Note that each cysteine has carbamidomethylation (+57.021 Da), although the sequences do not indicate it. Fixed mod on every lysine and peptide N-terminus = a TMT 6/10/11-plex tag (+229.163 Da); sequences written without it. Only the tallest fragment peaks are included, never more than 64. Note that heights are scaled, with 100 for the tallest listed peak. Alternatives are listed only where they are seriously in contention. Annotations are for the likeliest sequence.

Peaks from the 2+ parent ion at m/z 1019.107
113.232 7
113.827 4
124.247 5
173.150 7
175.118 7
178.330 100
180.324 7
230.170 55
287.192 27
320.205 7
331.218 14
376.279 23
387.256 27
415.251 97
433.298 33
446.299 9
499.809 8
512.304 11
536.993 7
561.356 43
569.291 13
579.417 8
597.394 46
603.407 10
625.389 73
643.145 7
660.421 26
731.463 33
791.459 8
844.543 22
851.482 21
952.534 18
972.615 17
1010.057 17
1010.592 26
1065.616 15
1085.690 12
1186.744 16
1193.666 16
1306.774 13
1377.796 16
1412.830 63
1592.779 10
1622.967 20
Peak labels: 376.279 y1 +K, 433.298 y2 +G, 561.356 y3 +Q, 660.421 y4 +V, 731.463 y5 +A, 844.543 y6 +L, 972.615 y7 +Q, 1085.690 y8 +L, 1186.744 y9 +T, 1412.830 y11 +PE, 1622.967 y13 +PL, 287.192 b1 +G, 415.251 b2 +Q, 512.304 b3 +P, 625.389 b4 +L, 851.482 b6 +PE, 952.534 b7 +T, 1065.616 b8 +L, 1193.666 b9 +Q, 1306.774 b10 +L, 1377.796 b11 +A, 387.256 a2, 597.394 a4, 1010.592 p-17^2, 569.291 internal-PETLQ, 230.170 whole tag
Interpretation: GQPLPETLQLAVQGK
Confidence in the match: 0.99
Other contenders: -
Modified residues: only the fixed ones
Calculated monoisotopic mass: 2036.2036 Da
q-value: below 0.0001
From protein: SWI/SNF-related matrix-associated actin-dependent regulator of chromatin subfamily A member 2 (SMARCA2, P51531)
Organism: Homo sapiens
Precursor neutral mass: 2036.199 Da
Order not shown by the fragments: P5-E6

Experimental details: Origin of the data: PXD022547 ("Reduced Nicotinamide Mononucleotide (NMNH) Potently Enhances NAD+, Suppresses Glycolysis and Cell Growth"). The specimen is from Homo sapiens. Experimental condition: material: cultured cells. Digestion protease: trypsin. Acquired on Orbitrap Fusion Lumos with HCD.